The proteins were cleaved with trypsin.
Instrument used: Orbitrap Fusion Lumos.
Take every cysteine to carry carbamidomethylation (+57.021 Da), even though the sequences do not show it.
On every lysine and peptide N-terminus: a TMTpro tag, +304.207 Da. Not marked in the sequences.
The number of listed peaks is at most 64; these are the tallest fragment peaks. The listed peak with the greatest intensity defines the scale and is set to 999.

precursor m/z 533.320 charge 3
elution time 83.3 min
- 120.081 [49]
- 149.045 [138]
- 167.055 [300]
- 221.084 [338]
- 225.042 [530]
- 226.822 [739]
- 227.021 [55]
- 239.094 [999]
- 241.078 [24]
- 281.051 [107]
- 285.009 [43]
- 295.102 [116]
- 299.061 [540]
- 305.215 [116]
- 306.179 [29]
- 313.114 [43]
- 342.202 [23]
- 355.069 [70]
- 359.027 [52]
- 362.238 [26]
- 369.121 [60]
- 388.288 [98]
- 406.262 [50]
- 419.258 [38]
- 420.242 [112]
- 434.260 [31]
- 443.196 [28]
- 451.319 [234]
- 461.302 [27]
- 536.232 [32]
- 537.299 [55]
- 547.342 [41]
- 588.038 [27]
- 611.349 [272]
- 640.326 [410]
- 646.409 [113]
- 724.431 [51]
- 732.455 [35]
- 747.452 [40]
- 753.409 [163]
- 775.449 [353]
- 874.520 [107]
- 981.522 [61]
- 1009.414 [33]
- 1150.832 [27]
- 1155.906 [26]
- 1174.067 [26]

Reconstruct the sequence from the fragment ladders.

Precursor neutral mass is 1596.938 Da (m/z 533.320, charge state 3+).

Beginning at water plus a proton (19.018), read the y ions from the C-terminus:
y1 451.319: +432.301 = K(+304.21)
y2 611.349: +160.030 = C(+57.02)
y3 724.431: +113.082 = L/I
From the final y ion to the whole peptide (MH+): 873.51 = residues left unassigned

b series, read from the N-terminus, starting from a proton (1.007):
b1 420.242: +419.235 = D with the terminal +304.21
b3 646.409: +226.167 = maybe L/I + L/I
b4 775.449: +129.040 = E
b5 874.520: +99.071 = V
MH+ minus water minus the last b ion: 705.41 = residues left unassigned

These steps get as far as D{226.167}EVLCK, leaving the gaps open. L = Leu or Ile.

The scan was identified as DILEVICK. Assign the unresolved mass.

Gap 226.167 -> IL (226.168)
Total: 1596.941 Da calculated, 1596.938 Da from the precursor.

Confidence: high, 99%
Ions assigned:
intact tag 305.215
y2(2+) 306.179
b1 420.242
y1 451.319
y2 611.349
b3 646.409
y3 724.431
a4 747.452
b4 775.449
b5 874.520